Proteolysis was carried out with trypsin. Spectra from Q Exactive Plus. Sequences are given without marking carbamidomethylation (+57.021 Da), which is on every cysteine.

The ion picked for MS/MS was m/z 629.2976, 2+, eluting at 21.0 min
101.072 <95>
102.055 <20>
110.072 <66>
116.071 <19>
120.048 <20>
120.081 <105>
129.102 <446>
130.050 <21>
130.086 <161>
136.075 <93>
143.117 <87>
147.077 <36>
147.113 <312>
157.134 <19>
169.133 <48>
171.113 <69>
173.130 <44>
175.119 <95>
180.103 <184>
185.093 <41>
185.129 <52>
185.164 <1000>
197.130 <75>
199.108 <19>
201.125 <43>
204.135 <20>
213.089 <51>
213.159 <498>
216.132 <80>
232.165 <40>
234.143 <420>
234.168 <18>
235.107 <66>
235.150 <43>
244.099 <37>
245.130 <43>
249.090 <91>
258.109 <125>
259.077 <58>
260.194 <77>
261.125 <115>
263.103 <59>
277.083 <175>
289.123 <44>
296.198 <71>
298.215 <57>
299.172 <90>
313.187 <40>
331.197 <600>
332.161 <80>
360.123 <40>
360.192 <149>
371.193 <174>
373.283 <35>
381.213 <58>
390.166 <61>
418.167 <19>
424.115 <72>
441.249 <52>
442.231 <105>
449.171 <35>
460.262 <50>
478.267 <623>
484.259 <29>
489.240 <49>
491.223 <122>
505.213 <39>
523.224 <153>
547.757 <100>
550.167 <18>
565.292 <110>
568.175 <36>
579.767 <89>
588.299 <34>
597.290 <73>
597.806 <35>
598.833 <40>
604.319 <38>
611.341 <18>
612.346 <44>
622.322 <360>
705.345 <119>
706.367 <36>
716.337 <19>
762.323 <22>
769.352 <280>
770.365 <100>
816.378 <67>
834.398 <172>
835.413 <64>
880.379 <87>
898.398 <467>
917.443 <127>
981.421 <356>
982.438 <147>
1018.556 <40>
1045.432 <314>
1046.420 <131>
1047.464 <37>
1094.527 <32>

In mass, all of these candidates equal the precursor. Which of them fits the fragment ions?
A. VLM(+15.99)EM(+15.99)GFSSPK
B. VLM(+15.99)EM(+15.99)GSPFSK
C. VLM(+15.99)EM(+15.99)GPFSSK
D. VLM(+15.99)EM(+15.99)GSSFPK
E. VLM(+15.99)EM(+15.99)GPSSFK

It is B, VLM(+15.99)EM(+15.99)GSPFSK. b and y ions matched: 12 for A, 14 for B, 12 for C, 12 for D and 12 for E.

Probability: 99%
Peak identities:
mz,ion
102.055,E immonium
120.081,F immonium
129.102,y1-H2O
130.086,y1-NH3
147.113,y1
185.093,int. SP
185.164,a2
213.159,b2
216.132,y2-H2O
234.143,y2
235.107,int. FS
245.130,int. PF
249.090,int. M(+15.99)E-CO
259.077,int. M(+15.99)E-H2O
261.125,int. LM(+15.99)
277.083,int. M(+15.99)E
296.198,b3-CH4SO
332.161,int. SPF
360.192,b3
381.213,y3
390.166,int. LM(+15.99)E
460.262,y4-H2O
478.267,y4
489.240,b4
491.223,y9-CH4SO^2+
523.224,y9^2+
565.292,y5
579.767,y10^2+
604.319,y6-H2O
622.322,y6
762.323,b7-H2O
769.352,y7
834.398,y8-CH4SO
880.379,y8-H2O
898.398,y8
1045.432,y9